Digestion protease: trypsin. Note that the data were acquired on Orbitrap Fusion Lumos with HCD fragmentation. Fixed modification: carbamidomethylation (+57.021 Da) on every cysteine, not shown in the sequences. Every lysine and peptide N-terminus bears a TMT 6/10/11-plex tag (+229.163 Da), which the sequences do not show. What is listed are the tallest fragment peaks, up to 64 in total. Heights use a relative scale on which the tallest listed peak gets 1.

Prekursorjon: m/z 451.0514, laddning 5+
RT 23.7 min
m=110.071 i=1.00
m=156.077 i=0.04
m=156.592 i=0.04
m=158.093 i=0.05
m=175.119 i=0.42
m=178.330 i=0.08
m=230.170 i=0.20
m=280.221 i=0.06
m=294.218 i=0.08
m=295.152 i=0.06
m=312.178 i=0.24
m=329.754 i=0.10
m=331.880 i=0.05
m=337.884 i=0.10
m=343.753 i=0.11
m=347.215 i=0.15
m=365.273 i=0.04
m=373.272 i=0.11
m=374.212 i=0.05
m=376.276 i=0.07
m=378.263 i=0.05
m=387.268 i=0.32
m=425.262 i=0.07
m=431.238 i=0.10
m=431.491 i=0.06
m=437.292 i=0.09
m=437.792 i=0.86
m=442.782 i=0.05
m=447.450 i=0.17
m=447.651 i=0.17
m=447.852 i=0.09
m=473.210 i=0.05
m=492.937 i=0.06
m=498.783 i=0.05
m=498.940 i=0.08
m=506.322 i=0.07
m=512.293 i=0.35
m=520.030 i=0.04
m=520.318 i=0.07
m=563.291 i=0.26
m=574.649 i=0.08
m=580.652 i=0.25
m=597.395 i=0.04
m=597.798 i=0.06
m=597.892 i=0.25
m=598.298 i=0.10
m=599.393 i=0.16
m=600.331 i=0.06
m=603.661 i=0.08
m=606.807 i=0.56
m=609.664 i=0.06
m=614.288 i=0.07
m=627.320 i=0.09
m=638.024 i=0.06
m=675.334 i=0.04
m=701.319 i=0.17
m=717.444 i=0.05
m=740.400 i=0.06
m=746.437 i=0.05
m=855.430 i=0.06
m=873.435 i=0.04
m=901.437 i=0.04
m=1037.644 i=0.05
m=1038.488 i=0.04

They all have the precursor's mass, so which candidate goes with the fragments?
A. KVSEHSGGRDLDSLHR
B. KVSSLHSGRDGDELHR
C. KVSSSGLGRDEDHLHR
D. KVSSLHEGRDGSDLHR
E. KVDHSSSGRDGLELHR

Chosen: A (KVSEHSGGRDLDSLHR). Number of matched b and y ions: 18 for A, 8 for B, 8 for C, 9 for D and 8 for E.

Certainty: 0.99
Assigned peaks:
110.071 → imm(H)
156.592 → y2²⁺
158.093 → y1-NH3
175.119 → y1
230.170 → tag ion
294.218 → b1²⁺
295.152 → y2-NH3
312.178 → y2
343.753 → b2²⁺
347.215 → b5³⁺
378.263 → b3-H2O²⁺
387.268 → b3²⁺
425.262 → y3
442.782 → b4-H2O²⁺
447.450 → precursor-H2O⁵⁺
447.651 → precursor-NH3⁵⁺
447.852 → precursor-NH3⁵⁺ isotope
512.293 → y4
520.318 → b5²⁺
563.291 → y10²⁺
580.652 → b12³⁺
597.798 → y11-H2O²⁺
598.298 → y11-NH3²⁺
606.807 → y11²⁺
609.664 → b13³⁺
627.320 → y5
675.334 → y12²⁺
740.400 → y6
855.430 → y7